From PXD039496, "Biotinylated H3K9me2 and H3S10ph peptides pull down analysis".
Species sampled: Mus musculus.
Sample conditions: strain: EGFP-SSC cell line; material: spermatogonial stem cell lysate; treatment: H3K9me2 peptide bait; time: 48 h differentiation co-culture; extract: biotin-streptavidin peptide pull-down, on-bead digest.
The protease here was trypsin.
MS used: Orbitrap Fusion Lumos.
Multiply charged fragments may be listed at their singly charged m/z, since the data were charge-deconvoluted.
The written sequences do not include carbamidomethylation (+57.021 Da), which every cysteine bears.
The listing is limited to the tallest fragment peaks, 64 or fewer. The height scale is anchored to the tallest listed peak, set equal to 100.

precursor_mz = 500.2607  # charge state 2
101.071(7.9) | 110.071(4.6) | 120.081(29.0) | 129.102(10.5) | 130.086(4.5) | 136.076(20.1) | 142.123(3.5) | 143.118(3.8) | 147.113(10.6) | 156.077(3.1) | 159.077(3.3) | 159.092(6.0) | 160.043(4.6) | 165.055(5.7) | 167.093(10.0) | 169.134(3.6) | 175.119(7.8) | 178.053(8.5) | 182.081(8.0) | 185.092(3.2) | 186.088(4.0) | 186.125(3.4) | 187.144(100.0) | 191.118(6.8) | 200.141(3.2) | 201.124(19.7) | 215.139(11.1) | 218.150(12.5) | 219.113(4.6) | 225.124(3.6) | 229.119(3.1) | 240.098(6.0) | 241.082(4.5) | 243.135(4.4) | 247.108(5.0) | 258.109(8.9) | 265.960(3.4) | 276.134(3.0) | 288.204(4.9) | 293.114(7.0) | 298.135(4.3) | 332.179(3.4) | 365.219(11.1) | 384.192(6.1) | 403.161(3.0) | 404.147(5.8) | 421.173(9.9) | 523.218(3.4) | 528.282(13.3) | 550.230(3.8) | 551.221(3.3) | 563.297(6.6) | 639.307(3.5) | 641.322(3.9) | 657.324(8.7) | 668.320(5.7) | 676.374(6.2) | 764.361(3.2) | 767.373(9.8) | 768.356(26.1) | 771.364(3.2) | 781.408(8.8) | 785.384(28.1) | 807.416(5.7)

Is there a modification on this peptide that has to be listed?
No, none.

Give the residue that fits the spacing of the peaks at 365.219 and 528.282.
The observed gap, 163.063, agrees with the residue mass of tyrosine (Y), 163.063.

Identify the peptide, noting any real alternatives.
TIQEYFAK
Estimated probability: 99%
Other possibilities: -

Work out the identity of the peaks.
imm(Q) = 101.071, imm(F) = 120.081, y_1-H2O+ = 129.102, y_1-NH3+ = 130.086, imm(Y) = 136.076, y_1+ = 147.113, a_2+ = 187.144, int(FA-CO) = 191.118, y_2-H2O+ = 200.141, y_2-NH3+ = 201.124, b_2+ = 215.139, y_2+ = 218.150, int(FA) = 219.113, int(QE-H2O) = 240.098, int(QE) = 258.109, int(EY) = 293.114, y_3+ = 365.219, y_6-H2O++ = 384.192, int(QEY-H2O) = 403.161, int(QEY) = 421.173, y_4+ = 528.282, y_5+ = 657.324, b_6-H2O+ = 764.361, y_6-H2O+ = 767.373, y_6-NH3+ = 768.356, y_6+ = 785.384